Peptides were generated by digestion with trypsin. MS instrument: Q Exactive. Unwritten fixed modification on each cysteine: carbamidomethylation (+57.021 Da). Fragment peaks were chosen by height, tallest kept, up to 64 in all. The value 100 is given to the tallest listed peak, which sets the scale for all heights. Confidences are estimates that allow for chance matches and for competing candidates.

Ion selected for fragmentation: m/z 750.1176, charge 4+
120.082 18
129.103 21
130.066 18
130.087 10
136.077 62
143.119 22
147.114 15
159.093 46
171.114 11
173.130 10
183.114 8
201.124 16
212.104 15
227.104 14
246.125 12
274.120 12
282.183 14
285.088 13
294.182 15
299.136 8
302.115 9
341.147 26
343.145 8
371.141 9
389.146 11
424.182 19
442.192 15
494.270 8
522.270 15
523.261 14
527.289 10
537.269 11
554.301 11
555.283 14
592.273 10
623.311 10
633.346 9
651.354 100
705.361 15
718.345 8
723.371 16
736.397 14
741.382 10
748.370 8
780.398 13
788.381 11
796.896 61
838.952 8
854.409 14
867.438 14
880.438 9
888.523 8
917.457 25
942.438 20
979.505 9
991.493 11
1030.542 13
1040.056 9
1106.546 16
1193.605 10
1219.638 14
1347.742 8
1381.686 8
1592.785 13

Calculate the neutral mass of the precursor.
The neutral mass is 2996.441 Da, from (m/z − 1.00728) × 4.

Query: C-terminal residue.
Lysine (K)

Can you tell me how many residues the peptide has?
Its length is 25 residues.

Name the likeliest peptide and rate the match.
{"LSVPENTLYSWDPNSTYIHEPPYFK": 0.99}

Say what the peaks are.
* 651.354 = y5
* 136.077 = Imm-Y
* 796.896 = y13(2+)
* 159.093 = Imm-W
* 341.147 = internal PEN
* 917.457 = y7
* 129.103 = y1-H2O
* 120.082 = Imm-F
* 723.371 = b7-H2O
* 201.124 = b2
* 294.182 = y2
* 147.114 = y1
* 212.104 = internal PN
* 555.283 = internal PENTL
* 282.183 = b3-H2O
* 227.104 = internal PE
* 854.409 = y14(2+)
* 1592.785 = y13
* 1030.542 = y8
* 780.398 = y6
* 246.125 = internal SW-CO
* 274.120 = internal SW
* 537.269 = y4-NH3
* 554.301 = y4
* 788.381 = y13-NH3(2+)
* 389.146 = internal SWD
* 623.311 = b6-NH3
* 130.087 = y1-NH3
* 173.130 = a2
* 1193.605 = y9
* 741.382 = b7
* 302.115 = internal WD
* 1381.686 = y11
* 183.114 = b2-H2O
* 299.136 = internal PNS
* 748.370 = y12(2+)
* 718.345 = internal PENTLY

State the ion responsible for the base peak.
It is y5 at m/z 651.354: the last 5 residues (PPYFK), charge 1+.

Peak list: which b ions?
b2 and b7.